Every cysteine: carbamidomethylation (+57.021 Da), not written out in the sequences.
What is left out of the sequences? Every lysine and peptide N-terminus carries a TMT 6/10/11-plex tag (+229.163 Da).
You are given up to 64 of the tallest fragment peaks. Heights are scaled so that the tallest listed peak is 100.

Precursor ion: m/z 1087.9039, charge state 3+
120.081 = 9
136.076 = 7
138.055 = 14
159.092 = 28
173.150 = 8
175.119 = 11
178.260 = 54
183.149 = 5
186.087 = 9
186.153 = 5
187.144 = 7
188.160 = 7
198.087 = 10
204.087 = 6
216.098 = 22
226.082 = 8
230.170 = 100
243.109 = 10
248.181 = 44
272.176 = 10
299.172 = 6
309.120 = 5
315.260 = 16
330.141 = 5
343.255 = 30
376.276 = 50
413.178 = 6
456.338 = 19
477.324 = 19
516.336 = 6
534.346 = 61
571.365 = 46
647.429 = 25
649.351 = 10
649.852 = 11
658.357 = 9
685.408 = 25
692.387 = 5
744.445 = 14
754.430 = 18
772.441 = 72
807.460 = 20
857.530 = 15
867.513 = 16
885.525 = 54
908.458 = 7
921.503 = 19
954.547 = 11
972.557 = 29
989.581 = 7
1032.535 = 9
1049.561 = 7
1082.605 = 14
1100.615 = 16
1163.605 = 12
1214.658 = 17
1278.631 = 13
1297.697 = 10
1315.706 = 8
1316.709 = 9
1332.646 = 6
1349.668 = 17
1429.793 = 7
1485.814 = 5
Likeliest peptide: IIDNSISQNTLGQWIADNQNCLGTK
Confidence: high
Mods: only the fixed ones
Chemical formula: C134[13C]8H231N37[15N]2O46S
Theoretical neutral mass: 3260.6865 Da
Error: +1.0 ppm
Share of listed intensity explained: 78%
Source protein: Mannose-6-phosphate isomerase (Mpi, G3I837)
Location: 61-85
Taxon: Cricetulus griseus
Neutral mass: 3260.690 Da
Order taken from the database: L11-G12, Q13-I15
Peak assignments: y(1) = 376.276, y(2) = 477.324, y(3) = 534.346, y(4) = 647.429, y(5) = 807.460, y(6) = 921.503, y(7) = 1049.561, y(8) = 1163.605, y(9) = 1278.631, y(10) = 1349.668, b(1) = 343.255, b(2) = 456.338, b(3) = 571.365, b(4) = 685.408, b(5) = 772.441, b(6) = 885.525, b(7) = 972.557, b(8) = 1100.615, b(9) = 1214.658, b(10) = 1315.706, b(12) = 1485.814, y(3)-H2O = 516.336, y(7)-NH3 = 1032.535, y(10)-NH3 = 1332.646, y(14)-H2O²⁺ = 908.458, b(5)-H2O = 754.430, b(6)-H2O = 867.513, b(7)-H2O = 954.547, b(8)-H2O = 1082.605, b(10)-H2O = 1297.697, a(1) = 315.260, a(5) = 744.445, a(6) = 857.530, int GQ = 186.087, int SQ-H2O = 198.087, int SQ = 216.098, int QN = 243.109, int LGQ = 299.172, int SQN = 330.141, Imm-W = 159.092, cleaved tag = 230.170, b(10) isotope = 1316.709

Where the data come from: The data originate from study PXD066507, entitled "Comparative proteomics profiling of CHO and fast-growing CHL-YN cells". Taxon: Cricetulus griseus. Digest: trypsin. Run on Orbitrap Fusion Lumos, fragmented with HCD.